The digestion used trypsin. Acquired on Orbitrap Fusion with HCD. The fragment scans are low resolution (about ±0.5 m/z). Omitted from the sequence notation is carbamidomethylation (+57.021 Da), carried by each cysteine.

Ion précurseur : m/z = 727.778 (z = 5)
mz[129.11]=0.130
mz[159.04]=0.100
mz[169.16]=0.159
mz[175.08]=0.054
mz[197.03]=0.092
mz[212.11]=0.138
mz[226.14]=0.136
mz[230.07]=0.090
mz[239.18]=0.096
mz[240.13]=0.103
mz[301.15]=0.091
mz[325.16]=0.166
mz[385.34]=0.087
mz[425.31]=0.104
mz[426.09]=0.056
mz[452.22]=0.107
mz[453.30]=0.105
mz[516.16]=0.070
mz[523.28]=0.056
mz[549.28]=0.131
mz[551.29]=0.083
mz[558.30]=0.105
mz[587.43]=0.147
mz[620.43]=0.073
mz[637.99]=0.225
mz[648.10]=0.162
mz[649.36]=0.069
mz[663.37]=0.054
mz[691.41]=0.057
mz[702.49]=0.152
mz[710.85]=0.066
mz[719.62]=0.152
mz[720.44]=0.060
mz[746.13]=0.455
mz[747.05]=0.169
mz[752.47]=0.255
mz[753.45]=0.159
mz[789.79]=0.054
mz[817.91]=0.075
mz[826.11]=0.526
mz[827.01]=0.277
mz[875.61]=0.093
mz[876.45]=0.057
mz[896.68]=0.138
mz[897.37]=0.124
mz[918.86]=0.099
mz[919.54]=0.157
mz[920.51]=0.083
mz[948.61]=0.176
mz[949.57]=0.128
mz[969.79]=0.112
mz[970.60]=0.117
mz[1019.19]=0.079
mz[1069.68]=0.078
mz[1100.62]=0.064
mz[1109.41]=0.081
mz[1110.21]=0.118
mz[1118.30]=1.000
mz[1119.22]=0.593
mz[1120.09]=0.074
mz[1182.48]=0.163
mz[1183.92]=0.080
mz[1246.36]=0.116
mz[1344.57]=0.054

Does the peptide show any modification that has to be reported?
Negative.

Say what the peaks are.
- 175.08: y_1+ +R
- 516.16: y_4+ +GQR
- 587.43: y_10++
- 637.99: y_11++ +T
- 702.49: y_12++ +E
- 826.11: y_14++ +CS
- 875.61: y_15++ +V
- 918.86: y_16++ +S
- 969.79: y_17++ +T
- 1019.19: y_18++ +V
- 1118.30: y_20++ +PT
- 1182.48: y_21++ +K
- 1246.36: y_22++ +Q
- 1344.57: y_24++ +PV
- 896.68: y_24+++
- 159.04: b_2+ +AS
- 230.07: b_3+ +A
- 301.15: b_4+ +A
- 752.47: b_8+
- 425.31: b_9++ +P
- 948.61: b_10+ +V
- 523.28: b_11++ +P
- 212.11: b_3-H2O+
- 746.13: y_13++ or y_20+++
- 753.45: b_8+ isotope
- 949.57: b_10+ isotope

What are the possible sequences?
ASAAPKPEPVPVQKPTVTSVCSETSQELAEGQRR
Certainty: 99%

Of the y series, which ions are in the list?
y1, y4, y10, y11, y12, y14, y15, y16, y17, y18, y20, y21, y22 and y24.

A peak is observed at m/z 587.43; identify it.
m/z 587.43 corresponds to y_10++, i.e. the last 10 residues (SQELAEGQRR), charge 2+.